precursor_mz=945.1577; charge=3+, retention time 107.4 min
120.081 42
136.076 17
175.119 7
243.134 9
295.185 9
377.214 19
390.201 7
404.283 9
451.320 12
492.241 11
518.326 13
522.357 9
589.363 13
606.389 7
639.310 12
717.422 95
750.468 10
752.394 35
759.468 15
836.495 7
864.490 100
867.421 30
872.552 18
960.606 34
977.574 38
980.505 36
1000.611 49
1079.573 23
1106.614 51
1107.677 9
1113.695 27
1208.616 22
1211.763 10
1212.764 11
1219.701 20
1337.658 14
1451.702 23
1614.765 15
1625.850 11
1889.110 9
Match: [+304.2071]-VNAQFLELYNEEVLDLFDTTR
P(correct): 0.99
Alternatives: none close
Monoisotopic mass: 2832.4506 Da
Matched intensity: 75%
Cleavages seen: 19 of 20
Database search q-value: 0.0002
Measured neutral mass: 2832.451 Da
Assigned peaks:
175.119,y1
377.214,y3
492.241,y4
639.310,y5
752.394,y6
867.421,y7
980.505,y8
1079.573,y9
1208.616,y10
1337.658,y11
1451.702,y12
1614.765,y13
404.283,b1
518.326,b2
589.363,b3
717.422,b4
864.490,b5
977.574,b6
1106.614,b7
1219.701,b8
1625.850,b11
836.495,a5
243.134,int(LE)
390.201,int(FLE)
120.081,immonium F
136.076,immonium Y

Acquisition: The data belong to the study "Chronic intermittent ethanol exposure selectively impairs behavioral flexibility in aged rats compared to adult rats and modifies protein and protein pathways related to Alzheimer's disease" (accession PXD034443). This one is from Rattus norvegicus. Digest: trypsin. What were the spectra measured on? Q Exactive HF.